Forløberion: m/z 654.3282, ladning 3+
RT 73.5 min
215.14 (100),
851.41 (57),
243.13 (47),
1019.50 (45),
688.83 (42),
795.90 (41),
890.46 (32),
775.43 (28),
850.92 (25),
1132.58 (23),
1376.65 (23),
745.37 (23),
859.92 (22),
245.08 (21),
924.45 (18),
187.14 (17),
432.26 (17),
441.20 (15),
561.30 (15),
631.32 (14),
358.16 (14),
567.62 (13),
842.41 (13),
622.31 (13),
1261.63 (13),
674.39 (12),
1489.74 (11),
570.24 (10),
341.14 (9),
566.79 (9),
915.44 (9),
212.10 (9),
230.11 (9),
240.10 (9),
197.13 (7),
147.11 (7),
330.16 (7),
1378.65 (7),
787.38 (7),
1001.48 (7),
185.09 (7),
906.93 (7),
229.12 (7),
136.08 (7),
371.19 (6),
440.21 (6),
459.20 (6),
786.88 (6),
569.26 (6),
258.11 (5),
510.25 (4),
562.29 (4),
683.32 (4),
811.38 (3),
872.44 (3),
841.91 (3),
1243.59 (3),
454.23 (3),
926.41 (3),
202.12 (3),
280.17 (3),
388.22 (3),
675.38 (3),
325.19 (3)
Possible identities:
* LEQTLDELEDTLEREK [0.99]
Modifications: none | Elemental formula: C82H137N21O34 | Theoretical neutral mass: 1959.9637 Da | Error: -0.5 ppm | Share of listed intensity explained: 84% | Bond coverage: 14 of 15 | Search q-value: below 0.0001 | Observed mass: 1959.963 Da | Residues the ladder does not order: R14-E15
Fragment assignments: 147.11 y1, 432.26 y3, 561.30 y4, 674.39 y5, 775.43 y6, 388.22 y6^2, 890.46 y7, 1019.50 y8, 510.25 y8^2, 1132.58 y9, 566.79 y9^2, 1261.63 y10, 631.32 y10^2, 1376.65 y11, 688.83 y11^2, 1489.74 y12, 745.37 y12^2, 795.90 y13^2, 859.92 y14^2, 924.45 y15^2, 243.13 b2, 371.19 b3, 872.44 y7-18, 1001.48 y8-18, 622.31 y10-18^2, 787.38 y13-17^2, 850.92 y14-18^2, 851.41 y14-17^2, 915.44 y15-18^2, 454.23 b4-18, 683.32 b6-17, 811.38 b7-18, 215.14 a2, 202.12 internal QT-28, 212.10 internal QT-18, 229.12 internal LD, 230.11 internal QT, 240.10 internal EQ-18, 245.08 internal DE, 258.11 internal EQ, 330.16 internal TLD, 358.16 internal LDE, 459.20 internal TLDE

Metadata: The material is from Nasonia vitripennis. The peptides come from proteins digested with trypsin. The mass spectrometer used for acquisition was Q Exactive HF.